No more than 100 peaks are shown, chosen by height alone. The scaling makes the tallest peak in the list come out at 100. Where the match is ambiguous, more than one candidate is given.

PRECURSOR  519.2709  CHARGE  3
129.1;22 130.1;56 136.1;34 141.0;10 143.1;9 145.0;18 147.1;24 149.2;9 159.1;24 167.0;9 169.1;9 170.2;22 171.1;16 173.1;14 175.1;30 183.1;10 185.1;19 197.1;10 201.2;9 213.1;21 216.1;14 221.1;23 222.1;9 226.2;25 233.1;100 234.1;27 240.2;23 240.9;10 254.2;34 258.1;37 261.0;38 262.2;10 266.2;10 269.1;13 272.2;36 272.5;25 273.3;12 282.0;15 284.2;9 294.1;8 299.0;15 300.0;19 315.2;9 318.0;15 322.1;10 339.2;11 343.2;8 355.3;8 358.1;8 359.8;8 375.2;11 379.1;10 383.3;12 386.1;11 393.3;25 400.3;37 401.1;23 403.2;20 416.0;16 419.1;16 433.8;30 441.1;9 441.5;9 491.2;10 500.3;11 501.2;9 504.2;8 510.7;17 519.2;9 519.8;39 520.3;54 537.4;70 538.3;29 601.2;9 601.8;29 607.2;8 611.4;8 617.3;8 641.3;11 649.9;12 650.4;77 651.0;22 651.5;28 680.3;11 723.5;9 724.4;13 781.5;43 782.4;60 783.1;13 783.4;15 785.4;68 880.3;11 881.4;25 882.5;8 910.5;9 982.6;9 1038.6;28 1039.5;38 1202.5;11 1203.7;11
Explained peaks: 175.1 = y1+ +R | 272.2 = y2+ +P | 400.3 = y3+ +Q | 537.4 = y4+ +H | 650.4 = y5+ +L | 781.5 = y6+ +M | 441.1 = y7++ +V | 491.2 = y8++ +T | 1038.6 = y9+ +G | 649.9 = y11++ +PY | 258.1 = b3+ +SGL | 355.3 = b4+ +P | 254.2 = y2-H2O+ | 383.3 = y3-NH3+ | 500.3 = b5-H2O+ | 136.1 = imm(Y) | 538.3 = y4+ M+1
Candidate peptides: {"SGLPYGTVMLHQPR": 0.99}
PTMs: none | Elemental formula: C69H110N20O19S | Backbone bonds with an ion: 11 of 13 | Precursor neutral mass: 1554.791 Da

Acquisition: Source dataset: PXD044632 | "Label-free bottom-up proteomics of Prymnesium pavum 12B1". Source species: Prymnesium parvum. Experimental condition: strain: 12B1; material: lyophilized cell pellet; extract: tryptic peptides (urea/SDS lysate). enzyme=trypsin. Data were collected with HCD fragmentation on Orbitrap Fusion. MS2 resolution: low (0.5 m/z tolerance).